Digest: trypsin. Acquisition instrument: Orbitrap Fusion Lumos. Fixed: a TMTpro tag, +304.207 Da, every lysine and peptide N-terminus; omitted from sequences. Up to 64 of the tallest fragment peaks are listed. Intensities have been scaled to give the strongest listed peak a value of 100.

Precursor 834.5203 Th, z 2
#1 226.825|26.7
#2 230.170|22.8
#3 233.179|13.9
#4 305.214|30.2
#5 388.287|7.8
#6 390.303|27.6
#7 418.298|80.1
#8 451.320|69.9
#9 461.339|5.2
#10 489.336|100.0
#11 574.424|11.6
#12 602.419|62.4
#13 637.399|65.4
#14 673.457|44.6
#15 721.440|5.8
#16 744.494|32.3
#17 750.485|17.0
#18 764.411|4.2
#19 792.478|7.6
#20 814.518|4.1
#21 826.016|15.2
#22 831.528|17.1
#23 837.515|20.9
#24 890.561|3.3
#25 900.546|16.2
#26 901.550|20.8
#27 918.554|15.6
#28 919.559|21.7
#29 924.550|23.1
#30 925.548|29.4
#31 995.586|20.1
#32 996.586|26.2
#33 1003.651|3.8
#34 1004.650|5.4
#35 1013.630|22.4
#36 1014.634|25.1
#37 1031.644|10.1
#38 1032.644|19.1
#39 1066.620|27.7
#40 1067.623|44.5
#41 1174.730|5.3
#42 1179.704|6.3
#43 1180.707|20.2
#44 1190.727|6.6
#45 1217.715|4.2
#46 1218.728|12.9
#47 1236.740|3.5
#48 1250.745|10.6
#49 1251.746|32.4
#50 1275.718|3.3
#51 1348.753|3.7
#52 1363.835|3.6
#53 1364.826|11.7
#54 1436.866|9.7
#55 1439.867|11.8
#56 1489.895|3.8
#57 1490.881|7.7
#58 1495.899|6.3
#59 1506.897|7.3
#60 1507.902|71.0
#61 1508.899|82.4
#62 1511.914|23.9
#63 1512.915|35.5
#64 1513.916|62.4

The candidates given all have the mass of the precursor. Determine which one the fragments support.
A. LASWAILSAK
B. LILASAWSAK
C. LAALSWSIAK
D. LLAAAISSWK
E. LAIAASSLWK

E, namely LAIAASSLWK. b and y ions matched: 6 for A, 4 for B, 8 for C, 12 for D and 18 for E.

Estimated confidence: near certain
Peak identities:
cleaved tag: 305.214
a1: 390.303
b1: 418.298
y1: 451.320
a2: 461.339
b2: 489.336
a3: 574.424
b3: 602.419
y2: 637.399
b4: 673.457
b5: 744.494
y3: 750.485
parent-NH3 2+: 826.016
b6: 831.528
y4: 837.515
a7: 890.561
b7-H2O: 900.546
b7: 918.554
y5: 924.550
y6: 995.586
a8: 1003.651
b8-H2O: 1013.630
b8-H2O isotope: 1014.634
b8: 1031.644
y7: 1066.620
y8: 1179.704
b9: 1217.715
y9: 1250.745